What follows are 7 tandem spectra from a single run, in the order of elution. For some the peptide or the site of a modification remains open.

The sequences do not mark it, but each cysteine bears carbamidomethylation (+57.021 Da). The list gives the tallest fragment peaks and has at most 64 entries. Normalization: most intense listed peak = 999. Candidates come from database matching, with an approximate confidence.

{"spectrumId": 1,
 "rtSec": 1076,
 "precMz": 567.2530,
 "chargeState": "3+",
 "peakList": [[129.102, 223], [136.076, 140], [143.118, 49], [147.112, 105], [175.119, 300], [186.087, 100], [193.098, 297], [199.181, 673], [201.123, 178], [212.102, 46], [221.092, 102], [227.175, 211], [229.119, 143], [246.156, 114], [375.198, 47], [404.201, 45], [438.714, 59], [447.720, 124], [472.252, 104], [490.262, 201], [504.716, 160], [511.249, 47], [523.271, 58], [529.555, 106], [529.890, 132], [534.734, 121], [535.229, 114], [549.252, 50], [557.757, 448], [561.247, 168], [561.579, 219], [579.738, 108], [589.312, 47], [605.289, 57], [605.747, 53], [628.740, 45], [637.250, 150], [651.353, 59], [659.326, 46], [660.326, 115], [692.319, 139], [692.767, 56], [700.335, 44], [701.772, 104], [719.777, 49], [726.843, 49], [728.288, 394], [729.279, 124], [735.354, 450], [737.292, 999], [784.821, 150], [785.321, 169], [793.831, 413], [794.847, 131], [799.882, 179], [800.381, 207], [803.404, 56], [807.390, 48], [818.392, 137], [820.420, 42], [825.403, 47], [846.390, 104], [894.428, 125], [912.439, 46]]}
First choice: LLAEDADNKSDEVSR and a calcium ion in place of two protons (+37.947 Da), position not fixed by the fragments [0.90]
Matched peaks: 175.119: y1 +R; 490.262: y4 +EVS; 605.289: y5 +D; 692.319: y6 +S; 820.420: y7 +K; 579.738: y10++ +AD[Cation:Ca]N; 637.250: y11++ +D; 701.772: y12++ +E; 737.292: y13++ +A; 793.831: y14++ +L; 529.555: y14+++; 227.175: b2 +LL; 504.716: b9++; 605.747: b11++ +SD; 472.252: y4-H2O; 628.740: y11-NH3++; 692.767: y12-H2O++; 728.288: y13-H2O++; 784.821: y14-H2O++; 785.321: y14-NH3++; 199.181: a2; 561.247: parent-H2O+++; 561.579: parent-NH3+++; 201.123: internal EV-CO; 229.119: internal EV; 529.890: y14+++ M+1

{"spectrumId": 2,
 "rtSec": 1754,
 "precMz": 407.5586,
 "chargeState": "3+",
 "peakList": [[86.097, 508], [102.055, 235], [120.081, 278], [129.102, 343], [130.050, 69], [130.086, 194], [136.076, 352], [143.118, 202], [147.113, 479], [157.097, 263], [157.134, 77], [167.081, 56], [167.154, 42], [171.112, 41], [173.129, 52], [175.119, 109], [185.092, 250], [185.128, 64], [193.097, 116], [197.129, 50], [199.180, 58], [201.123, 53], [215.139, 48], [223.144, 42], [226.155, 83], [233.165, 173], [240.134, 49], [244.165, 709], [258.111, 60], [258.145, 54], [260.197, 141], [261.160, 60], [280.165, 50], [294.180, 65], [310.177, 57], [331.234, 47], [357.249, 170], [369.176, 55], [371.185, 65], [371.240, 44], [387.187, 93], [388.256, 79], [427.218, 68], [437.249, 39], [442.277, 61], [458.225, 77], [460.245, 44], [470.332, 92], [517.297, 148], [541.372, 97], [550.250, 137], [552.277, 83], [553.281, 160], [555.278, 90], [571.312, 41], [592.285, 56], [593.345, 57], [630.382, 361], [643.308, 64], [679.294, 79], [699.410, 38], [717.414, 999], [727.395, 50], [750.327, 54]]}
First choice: KEEYEALLPK with an M+1 precursor [0.99]
Monoisotopic mass: 1218.6496 Da | Matched intensity: 45%
Matched peaks: 147.113: y1 +K; 244.165: y2 +P; 357.249: y3 +L; 470.332: y4 +L; 541.372: y5 +A; 258.145: b2 +KE; 387.187: b3 +E; 550.250: b4 +Y; 679.294: b5 +E; 750.327: b6 +A; 129.102: y1-H2O; 130.086: y1-NH3; 226.155: y2-H2O; 240.134: b2-H2O; 369.176: b3-H2O; 185.092: b3-H2O++; 86.097: immonium L/I; 102.055: immonium E; 136.076: immonium Y

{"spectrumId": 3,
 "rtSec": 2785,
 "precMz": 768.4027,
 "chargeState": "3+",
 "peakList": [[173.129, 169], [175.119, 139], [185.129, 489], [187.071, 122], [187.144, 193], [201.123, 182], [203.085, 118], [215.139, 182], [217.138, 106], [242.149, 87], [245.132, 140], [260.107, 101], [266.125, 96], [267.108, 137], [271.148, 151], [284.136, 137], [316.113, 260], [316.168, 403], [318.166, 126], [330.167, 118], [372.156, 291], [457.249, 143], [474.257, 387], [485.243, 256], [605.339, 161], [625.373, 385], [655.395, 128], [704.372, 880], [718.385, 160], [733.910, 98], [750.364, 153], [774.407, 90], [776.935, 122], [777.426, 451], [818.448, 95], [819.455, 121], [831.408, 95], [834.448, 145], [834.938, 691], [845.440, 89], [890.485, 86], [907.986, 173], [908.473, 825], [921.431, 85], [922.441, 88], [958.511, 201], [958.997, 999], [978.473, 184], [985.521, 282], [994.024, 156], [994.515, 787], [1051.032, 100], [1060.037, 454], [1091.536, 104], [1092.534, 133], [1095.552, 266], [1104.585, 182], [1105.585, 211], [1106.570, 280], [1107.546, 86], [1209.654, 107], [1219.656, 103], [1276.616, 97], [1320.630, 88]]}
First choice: IAMATFDSTRPPVAAGATGLAQ[Deamidated]R [0.90]
Monoisotopic mass: 2302.1740 Da | Error: +5.3 ppm | Matched intensity: 40%
Matched peaks: 175.119: y1 +R; 774.407: y8; 845.440: y9 +A; 1209.654: y13; 605.339: y13++; 733.910: y15++ +TR; 777.426: y16++ +S; 834.938: y17++ +D; 958.997: y19++ +TF; 994.515: y20++ +A; 1060.037: y21++ +M; 1095.552: y22++ +A; 185.129: b2 +IA; 316.168: b3 +M; 985.521: y20-H2O++; 1051.032: y21-H2O++; 203.085: internal AM; 242.149: internal VAA

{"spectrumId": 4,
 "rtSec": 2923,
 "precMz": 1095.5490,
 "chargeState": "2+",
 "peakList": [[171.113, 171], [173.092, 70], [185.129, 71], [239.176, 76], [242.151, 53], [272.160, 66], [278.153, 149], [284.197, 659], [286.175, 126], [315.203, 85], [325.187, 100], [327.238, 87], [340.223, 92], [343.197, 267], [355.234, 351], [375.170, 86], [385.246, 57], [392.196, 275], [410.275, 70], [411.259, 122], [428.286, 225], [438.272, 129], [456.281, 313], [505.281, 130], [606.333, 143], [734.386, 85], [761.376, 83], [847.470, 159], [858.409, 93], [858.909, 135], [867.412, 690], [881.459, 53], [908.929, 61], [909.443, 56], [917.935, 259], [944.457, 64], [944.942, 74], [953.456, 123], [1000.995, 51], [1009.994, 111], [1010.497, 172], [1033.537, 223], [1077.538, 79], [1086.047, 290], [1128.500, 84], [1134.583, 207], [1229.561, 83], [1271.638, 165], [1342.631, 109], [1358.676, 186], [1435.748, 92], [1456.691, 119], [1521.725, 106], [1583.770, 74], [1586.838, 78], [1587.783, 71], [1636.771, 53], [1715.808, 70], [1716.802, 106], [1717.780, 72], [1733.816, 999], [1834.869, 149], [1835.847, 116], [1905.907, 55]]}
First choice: GILATPDYSHTGELQTLNMK with an M+1 precursor [0.99]
Monoisotopic mass: 2188.0834 Da | Matched intensity: 85%
Matched peaks: 278.153: y2 +MK; 392.196: y3 +N; 505.281: y4 +L; 606.333: y5 +T; 734.386: y6 +Q; 847.470: y7 +L; 1033.537: y9 +GE; 1134.583: y10 +T; 1271.638: y11 +H; 1358.676: y12 +S; 1521.725: y13 +Y; 761.376: y13++; 1636.771: y14 +D; 1733.816: y15 +P; 867.412: y15++; 1834.869: y16 +T; 917.935: y16++; 1905.907: y17 +A; 953.456: y17++; 1009.994: y18++ +L; 171.113: b2 +GI; 284.197: b3 +L; 355.234: b4 +A; 456.281: b5 +T; 1342.631: b13; 1583.770: b15 +LQ; 375.170: y3-NH3; 1715.808: y15-H2O; 1716.802: y15-NH3; 858.409: y15-H2O++; 908.929: y16-H2O++; 944.457: y17-H2O++; 944.942: y17-NH3++; 1000.995: y18-H2O++; 438.272: b5-H2O; 327.238: a4; 428.286: a5; 1086.047: parent-H2O++; 173.092: internal AT; 185.129: internal LA; 242.151: internal LQ; 286.175: internal LAT; 325.187: internal LQT-H2O; 343.197: internal LQT; 858.909: y15-H2O++ M+1; 1010.497: y18++ M+1

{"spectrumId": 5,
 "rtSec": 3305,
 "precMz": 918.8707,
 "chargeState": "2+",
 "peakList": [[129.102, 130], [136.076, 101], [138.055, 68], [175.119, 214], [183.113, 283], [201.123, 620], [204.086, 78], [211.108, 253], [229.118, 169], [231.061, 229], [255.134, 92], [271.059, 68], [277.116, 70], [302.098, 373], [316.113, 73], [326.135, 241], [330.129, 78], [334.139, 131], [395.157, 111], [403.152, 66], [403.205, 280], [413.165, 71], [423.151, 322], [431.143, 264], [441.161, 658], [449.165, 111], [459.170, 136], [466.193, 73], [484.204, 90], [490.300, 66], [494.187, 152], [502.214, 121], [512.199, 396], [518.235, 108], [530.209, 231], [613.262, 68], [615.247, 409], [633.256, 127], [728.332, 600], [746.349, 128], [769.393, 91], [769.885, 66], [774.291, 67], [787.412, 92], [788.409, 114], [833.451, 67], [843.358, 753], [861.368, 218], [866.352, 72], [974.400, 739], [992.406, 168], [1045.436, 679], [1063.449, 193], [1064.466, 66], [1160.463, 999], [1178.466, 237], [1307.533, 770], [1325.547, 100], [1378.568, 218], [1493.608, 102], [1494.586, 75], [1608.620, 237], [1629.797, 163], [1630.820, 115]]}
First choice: EVDDAFDAMDID[Dehydrated]DNNR [0.70] or EVDDAFDAMD[Dehydrated]IDDNNR [0.10] or EVDDAFDAMDIDD[Dehydrated]NNR [0.05]
Matched peaks under the best match: 175.119: y1 +R; 403.205: y3 +NN; 518.235: y4 +D; 615.247: y5 +D[Dehydrated]; 728.332: y6 +I; 843.358: y7 +D; 974.400: y8 +M; 1045.436: y9 +A; 1160.463: y10 +D; 1307.533: y11 +F; 1378.568: y12 +A; 1493.608: y13 +D; 1608.620: y14 +D; 229.118: b2 +EV; 459.170: b4 +DD; 530.209: b5 +A; 211.108: b2-H2O; 326.135: b3-H2O; 441.161: b4-H2O; 512.199: b5-H2O; 774.291: b7-H2O; 201.123: a2; 502.214: a5; 231.061: internal DD; 302.098: internal DDA; 330.129: internal VDD; 334.139: internal DAF; 449.165: internal DDAF

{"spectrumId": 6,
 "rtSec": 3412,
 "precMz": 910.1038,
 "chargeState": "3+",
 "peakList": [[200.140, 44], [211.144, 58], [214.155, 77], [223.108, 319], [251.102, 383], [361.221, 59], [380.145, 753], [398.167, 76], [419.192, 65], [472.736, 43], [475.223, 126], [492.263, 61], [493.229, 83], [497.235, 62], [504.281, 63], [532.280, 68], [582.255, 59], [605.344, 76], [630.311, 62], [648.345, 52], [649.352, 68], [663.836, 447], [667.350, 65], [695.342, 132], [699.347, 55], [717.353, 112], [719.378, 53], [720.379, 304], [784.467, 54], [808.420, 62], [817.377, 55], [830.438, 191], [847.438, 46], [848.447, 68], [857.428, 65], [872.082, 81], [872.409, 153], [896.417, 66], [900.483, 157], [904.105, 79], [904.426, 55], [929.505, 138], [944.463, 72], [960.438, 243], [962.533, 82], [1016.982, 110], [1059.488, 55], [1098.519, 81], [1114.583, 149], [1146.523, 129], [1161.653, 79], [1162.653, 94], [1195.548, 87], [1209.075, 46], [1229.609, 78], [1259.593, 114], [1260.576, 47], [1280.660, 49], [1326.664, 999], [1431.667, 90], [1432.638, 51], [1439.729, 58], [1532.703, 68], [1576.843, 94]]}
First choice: LPTGYYIGASATTGDLSDSHDIMSVR with an M+1 precursor [0.99]
Monoisotopic mass: 2726.2858 Da | Matched intensity: 35%
Matched peaks: 361.221: y3 +SVR; 492.263: y4 +M; 605.344: y5 +I; 720.379: y6 +D; 857.428: y7 +H; 944.463: y8 +S; 472.736: y8++; 1059.488: y9 +D; 1146.523: y10 +S; 1259.593: y11 +L; 630.311: y11++; 1431.667: y13 +GD; 1532.703: y14 +T; 817.377: y15++ +T; 896.417: y17++ +SA; 960.438: y19++ +GA; 1016.982: y20++ +I; 1098.519: y21++ +Y; 872.082: y25+++; 211.144: b2 +LP; 532.280: b5 +TGY; 695.342: b6 +Y; 808.420: b7 +I; 847.438: b8-H2O; 504.281: a5; 667.350: a6; 904.105: parent-NH3+++; 419.192: internal PTGY; 582.255: internal PTGYY; 848.447: b8-H2O M+1; 872.409: y25+++ M+1

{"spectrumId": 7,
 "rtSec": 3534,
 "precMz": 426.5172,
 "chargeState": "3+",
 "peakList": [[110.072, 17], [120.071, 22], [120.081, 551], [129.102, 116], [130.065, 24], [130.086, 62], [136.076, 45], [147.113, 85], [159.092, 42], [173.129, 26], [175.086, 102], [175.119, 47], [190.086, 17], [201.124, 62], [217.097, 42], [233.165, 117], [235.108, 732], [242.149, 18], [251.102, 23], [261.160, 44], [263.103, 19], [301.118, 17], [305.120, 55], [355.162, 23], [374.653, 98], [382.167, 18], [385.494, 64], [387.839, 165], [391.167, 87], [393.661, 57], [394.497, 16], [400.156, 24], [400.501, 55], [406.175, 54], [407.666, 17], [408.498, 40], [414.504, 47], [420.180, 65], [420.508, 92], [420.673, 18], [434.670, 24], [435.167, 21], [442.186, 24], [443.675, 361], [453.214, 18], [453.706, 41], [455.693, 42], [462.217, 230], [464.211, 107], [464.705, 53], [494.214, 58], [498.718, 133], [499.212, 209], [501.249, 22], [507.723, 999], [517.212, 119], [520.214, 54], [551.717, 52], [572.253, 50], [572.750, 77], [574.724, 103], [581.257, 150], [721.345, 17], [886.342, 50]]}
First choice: no reliable match

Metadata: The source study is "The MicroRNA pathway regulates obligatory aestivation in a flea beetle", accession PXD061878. Organism of origin: Psylliodes chrysocephalus. Experimental condition: material: whole body, adult females (pool of 4). Protease: trypsin. These are HCD spectra acquired on Q Exactive.